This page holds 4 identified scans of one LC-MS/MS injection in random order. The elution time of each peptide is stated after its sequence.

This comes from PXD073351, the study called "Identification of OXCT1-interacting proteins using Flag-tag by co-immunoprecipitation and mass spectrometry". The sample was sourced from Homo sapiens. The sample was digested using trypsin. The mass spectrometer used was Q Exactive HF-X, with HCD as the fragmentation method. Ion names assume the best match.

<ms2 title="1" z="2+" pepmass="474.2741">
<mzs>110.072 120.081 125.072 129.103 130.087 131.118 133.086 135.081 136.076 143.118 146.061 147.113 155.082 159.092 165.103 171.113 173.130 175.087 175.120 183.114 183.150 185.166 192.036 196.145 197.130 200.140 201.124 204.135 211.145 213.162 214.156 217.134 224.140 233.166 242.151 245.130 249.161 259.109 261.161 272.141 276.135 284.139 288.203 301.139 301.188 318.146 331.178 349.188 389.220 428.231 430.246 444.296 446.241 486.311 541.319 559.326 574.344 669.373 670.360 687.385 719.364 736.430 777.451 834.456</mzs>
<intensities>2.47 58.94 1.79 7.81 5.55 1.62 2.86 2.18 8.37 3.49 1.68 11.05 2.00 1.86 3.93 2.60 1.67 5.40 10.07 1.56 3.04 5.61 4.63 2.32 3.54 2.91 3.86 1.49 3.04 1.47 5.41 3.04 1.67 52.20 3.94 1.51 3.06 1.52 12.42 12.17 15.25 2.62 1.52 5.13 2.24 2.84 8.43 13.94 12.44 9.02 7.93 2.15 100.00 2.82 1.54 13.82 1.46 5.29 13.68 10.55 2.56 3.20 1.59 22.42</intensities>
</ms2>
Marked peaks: 446.241 b4 | 120.081 imm(F) | 233.166 a2 | 834.456 y7 | 276.135 FQ internal | 559.326 y5 | 670.360 b6-NH3 | 389.220 b3 | 261.161 b2 | 147.113 y1 | 687.385 b6 | 428.231 b4-H2O | 129.103 y1-H2O | 130.087 y1-NH3 | 214.156 QI-CO internal | 669.373 b6-H2O | 242.151 QI internal
Call: IFQGQINK
Confidence in the match: confident
Elution time: 51.0 minutes

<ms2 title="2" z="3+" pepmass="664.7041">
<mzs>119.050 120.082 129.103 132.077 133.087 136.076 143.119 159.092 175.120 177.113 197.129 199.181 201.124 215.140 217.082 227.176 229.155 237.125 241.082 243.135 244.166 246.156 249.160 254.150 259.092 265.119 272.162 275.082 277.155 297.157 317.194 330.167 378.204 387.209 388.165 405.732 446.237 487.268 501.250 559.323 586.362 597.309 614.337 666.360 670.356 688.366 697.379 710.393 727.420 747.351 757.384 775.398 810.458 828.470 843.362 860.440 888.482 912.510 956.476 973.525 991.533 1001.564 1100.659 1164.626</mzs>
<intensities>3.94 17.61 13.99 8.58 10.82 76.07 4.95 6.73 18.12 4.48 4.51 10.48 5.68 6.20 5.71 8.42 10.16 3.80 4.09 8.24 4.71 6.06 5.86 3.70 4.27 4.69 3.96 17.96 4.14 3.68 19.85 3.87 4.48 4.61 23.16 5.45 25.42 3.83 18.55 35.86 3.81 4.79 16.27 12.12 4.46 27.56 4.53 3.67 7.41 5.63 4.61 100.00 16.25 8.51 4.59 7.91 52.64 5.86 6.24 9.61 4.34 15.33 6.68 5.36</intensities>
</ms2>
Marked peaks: 775.398 y7 | 136.076 imm(Y) | 888.482 y8 | 559.323 y5 | 688.366 y6 | 446.237 y4 | 388.165 b3 | 317.194 y3 | 501.250 b4 | 175.120 y1 | 275.082 b2 | 614.337 b5 | 810.458 b7-H2O | 1001.564 y9 | 199.181 LL-CO internal | 973.525 b8-H2O | 828.470 b7 | 227.176 LL internal | 243.135 EL internal | 727.420 b6 | 215.140 LT internal | 246.156 y2 | 249.160 YL-CO internal | 217.082 SE internal | 201.124 IS internal | 1164.626 y10 | 597.309 b5-NH3 | 265.119 TY internal | 757.384 y7-H2O | 387.209 C(cam)LL internal | 197.129 LT-H2O internal | 378.204 LTY internal | 670.356 y6-H2O | 991.533 b8 | 277.155 YL internal | 330.167 ISE internal | 237.125 TY-CO internal | 710.393 b6-NH3
Call: NC(cam)LLLLTYLISELEAAR
Confidence in the match: confident
Elution time: 57.8 minutes

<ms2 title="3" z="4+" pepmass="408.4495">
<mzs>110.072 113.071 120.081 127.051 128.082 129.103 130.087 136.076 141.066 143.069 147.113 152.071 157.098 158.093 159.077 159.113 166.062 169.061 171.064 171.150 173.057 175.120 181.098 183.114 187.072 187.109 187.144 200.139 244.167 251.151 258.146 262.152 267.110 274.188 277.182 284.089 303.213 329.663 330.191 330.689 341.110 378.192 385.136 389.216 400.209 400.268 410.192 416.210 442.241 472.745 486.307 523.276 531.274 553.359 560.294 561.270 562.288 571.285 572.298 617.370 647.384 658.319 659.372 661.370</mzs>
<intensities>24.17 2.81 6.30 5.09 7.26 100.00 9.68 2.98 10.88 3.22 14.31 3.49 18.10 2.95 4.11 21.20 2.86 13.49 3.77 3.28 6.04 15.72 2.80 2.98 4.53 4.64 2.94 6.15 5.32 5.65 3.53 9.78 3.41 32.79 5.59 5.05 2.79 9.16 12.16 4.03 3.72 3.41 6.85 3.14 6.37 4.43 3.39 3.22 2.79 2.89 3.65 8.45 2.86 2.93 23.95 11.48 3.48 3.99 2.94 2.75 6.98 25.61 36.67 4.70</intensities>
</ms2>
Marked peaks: 274.188 y2 | 658.319 y6 | 175.120 y1 | 169.061 b2-H2O | 561.270 y5 | 329.663 y6++ | 385.136 PGDD internal | 284.089 b3-H2O | 187.072 b2 | 159.077 a2 | 341.110 b4-H2O | 389.216 y3 | 158.093 y1-NH3 | 472.745 y9++
Call: EGDGEAKSAKPGDDVR
Confidence in the match: confident
Elution time: 10.8 minutes

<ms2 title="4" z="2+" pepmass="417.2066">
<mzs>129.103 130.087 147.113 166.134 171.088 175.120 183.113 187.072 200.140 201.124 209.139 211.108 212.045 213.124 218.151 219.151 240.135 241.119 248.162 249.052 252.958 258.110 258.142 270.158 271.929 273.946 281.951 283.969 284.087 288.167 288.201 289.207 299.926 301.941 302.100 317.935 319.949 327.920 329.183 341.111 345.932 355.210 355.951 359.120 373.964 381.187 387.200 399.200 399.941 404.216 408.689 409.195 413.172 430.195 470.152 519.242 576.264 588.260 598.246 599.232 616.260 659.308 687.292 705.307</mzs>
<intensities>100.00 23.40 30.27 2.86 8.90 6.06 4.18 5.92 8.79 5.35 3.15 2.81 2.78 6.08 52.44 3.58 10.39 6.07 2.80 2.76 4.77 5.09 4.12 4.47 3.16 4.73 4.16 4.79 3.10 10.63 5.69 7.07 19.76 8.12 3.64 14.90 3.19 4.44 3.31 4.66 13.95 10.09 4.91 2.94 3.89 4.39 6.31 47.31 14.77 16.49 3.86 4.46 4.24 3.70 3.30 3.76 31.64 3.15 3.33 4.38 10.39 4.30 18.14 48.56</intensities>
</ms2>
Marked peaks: 129.103 y1-H2O | 218.151 y2 | 705.307 y7 | 576.264 y6 | 147.113 y1 | 130.087 y1-NH3 | 687.292 b7 | 404.216 y4 | 616.260 b6 | 240.135 b2-H2O | 200.140 y2-H2O | 241.119 b2-NH3 | 187.072 EG internal | 201.124 y2-NH3 | 258.110 GEA internal | 599.232 b6-NH3 | 413.172 b4-NH3 | 258.142 b2 | 408.689 precursor-NH3++ | 519.242 y5 | 430.195 b4 | 302.100 EGD internal | 598.246 b6-H2O | 329.183 y3-H2O | 284.087 EGD-H2O internal | 359.120 EGDG internal
Call: KEGDGEAK
Confidence in the match: confident
Elution time: 1.8 minutes